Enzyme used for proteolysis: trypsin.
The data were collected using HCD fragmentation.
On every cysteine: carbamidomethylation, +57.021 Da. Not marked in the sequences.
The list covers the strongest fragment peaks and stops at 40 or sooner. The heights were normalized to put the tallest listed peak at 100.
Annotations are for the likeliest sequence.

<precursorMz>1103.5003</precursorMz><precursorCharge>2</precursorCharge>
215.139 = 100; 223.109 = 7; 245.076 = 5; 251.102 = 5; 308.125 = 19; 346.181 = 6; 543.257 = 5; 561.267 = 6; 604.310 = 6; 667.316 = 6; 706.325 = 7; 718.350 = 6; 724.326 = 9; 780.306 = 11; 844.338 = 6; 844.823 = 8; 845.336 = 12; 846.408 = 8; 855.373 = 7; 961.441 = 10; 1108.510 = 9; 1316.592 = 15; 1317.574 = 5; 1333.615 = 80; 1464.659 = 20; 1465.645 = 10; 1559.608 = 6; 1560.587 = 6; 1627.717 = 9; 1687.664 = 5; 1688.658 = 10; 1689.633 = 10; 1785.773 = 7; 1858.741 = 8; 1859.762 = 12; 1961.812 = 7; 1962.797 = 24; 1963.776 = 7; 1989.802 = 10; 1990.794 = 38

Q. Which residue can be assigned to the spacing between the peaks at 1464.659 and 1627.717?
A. Gap: 163.058 | Match: tyrosine (Y) | Residue mass: 163.063

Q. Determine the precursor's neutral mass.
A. The expression (m/z − 1.00728) × 2 evaluates to 2204.986 Da.

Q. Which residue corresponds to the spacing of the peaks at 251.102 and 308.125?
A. It works out to 57.023, which fits glycine (G) (residue mass 57.021).

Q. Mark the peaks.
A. y5 = 604.310; y6 = 718.350; y7 = 846.408; y8 = 961.441; y9 = 1108.510; y11 = 1333.615; y11++ = 667.316; y12 = 1464.659; y13 = 1627.717; y15 = 1785.773; b2 = 251.102; b3 = 308.125; y11-NH3 = 1316.592; b6-H2O = 561.267; b7-H2O = 724.326; b8-H2O = 855.373; a2 = 223.109

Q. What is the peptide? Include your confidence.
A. SYGLGTYMPQFDQNNQTNK - confident, 99%

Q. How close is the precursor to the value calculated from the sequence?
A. By calculation the m/z is 1103.4971, which means an error of +2.9 ppm.

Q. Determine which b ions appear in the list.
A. b2 and b3.